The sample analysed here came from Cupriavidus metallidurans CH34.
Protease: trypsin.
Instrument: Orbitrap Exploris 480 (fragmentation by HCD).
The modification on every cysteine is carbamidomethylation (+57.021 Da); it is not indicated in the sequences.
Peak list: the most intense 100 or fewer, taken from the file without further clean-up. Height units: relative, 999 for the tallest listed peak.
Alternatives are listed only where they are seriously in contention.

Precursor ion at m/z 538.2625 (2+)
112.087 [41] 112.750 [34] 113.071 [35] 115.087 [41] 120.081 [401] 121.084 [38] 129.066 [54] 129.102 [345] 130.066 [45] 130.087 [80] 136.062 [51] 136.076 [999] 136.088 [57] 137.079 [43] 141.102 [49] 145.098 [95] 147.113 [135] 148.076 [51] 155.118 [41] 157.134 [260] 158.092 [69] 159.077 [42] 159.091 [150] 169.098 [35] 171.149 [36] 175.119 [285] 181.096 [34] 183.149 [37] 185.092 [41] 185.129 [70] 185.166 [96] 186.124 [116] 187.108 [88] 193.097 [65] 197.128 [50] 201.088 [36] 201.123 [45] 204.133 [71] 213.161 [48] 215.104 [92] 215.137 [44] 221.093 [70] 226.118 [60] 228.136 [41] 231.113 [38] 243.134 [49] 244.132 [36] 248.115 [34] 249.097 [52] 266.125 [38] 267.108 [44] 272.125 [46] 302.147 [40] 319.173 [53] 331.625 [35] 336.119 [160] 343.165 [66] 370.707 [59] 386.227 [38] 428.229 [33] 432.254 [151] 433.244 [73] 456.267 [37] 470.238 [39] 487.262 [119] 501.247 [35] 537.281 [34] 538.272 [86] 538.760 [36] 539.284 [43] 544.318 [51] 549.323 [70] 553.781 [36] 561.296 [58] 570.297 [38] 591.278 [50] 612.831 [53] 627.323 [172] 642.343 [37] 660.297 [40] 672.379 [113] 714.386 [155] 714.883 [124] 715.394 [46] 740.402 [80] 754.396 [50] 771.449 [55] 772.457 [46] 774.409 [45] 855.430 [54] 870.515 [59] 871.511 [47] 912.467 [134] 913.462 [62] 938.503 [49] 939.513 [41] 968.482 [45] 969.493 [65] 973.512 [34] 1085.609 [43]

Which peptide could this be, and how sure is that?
{"YGDLGHQTGK": 0.99}

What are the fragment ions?
y1 = 147.113 | y2 = 204.133 | y4 = 433.244 | y5 = 570.297 | y6 = 627.323 | y7 = 740.402 | y7++ = 370.707 | y8 = 855.430 | y9 = 912.467 | b2 = 221.093 | b3 = 336.119 | y1-H2O = 129.102 | y1-NH3 = 130.087 | y2-H2O = 186.124 | y2-NH3 = 187.108 | a2 = 193.097 | imm(Y) = 136.076 | imm(Y) 13C = 137.079 | y9 13C = 913.462